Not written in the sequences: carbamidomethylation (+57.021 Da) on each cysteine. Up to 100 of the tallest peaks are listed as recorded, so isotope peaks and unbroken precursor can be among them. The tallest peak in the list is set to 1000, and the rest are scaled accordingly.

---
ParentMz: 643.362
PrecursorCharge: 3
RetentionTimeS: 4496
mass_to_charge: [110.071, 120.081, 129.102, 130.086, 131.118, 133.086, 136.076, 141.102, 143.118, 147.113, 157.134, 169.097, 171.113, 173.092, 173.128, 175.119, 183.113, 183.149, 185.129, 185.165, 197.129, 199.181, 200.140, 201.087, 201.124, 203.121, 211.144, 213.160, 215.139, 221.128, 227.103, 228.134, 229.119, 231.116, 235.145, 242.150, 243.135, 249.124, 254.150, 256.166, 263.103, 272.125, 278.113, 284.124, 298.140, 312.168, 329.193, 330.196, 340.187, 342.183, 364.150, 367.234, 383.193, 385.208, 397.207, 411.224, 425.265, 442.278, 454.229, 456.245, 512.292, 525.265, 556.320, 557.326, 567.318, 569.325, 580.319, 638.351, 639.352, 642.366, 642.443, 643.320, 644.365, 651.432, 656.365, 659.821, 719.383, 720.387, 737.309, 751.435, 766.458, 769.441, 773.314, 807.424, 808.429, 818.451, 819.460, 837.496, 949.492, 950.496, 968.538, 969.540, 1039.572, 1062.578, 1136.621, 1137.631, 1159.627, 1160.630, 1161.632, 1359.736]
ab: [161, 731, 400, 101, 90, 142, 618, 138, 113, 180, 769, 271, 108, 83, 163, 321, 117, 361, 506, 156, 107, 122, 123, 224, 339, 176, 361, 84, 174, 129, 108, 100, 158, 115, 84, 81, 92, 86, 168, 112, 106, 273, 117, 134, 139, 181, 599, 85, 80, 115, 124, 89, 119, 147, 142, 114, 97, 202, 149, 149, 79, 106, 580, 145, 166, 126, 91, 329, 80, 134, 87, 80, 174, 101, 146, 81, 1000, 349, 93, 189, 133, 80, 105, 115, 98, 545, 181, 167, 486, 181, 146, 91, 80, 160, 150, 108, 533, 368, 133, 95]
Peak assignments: {"719.383": "y6", "157.134": "a2", "136.076": "Y immonium", "329.193": "y3", "556.320": "y5", "818.451": "y7", "1159.627": "y10", "185.129": "b2", "949.492": "y8", "1160.630": "y10 iso1", "183.149": "int(LP-CO)", "211.144": "int(LP)", "720.387": "y6 iso1", "201.124": "int(IS)", "638.351": "b7-H2O", "175.119": "y1", "272.125": "int(AEA)", "201.087": "int(AE)", "442.278": "y4", "751.435": "b8-H2O", "819.460": "y7 iso1", "312.168": "y3-NH3", "950.496": "y8 iso1", "203.121": "int(MV-CO)", "173.128": "int(IS-CO)", "1062.578": "y9", "456.245": "b5", "385.208": "b4", "656.365": "b7", "557.326": "y5 iso1", "1161.632": "y10 iso2", "569.325": "b6", "200.140": "int(NI-CO)", "183.113": "int(IS-H2O)", "278.113": "int(YN)", "342.183": "int(PLM)", "231.116": "int(MV)", "256.166": "b3", "228.134": "int(NI)", "1359.736": "y12", "580.319": "y10++", "330.196": "y3 iso1", "173.092": "int(AE-CO)", "639.352": "b7-H2O iso1", "769.441": "b8"}
Interpretation: AIAEAISLPLMVYNIPGR
Estimated confidence: 99%
Mods: none
Theoretical neutral mass: 1927.0601 Da
Observed mass: 1927.064 Da
Residues the ladder does not order: A1-I2, P16-G17

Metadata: The peptides result from digestion with trypsin. Fragmentation: HCD; instrument: Orbitrap Exploris 480.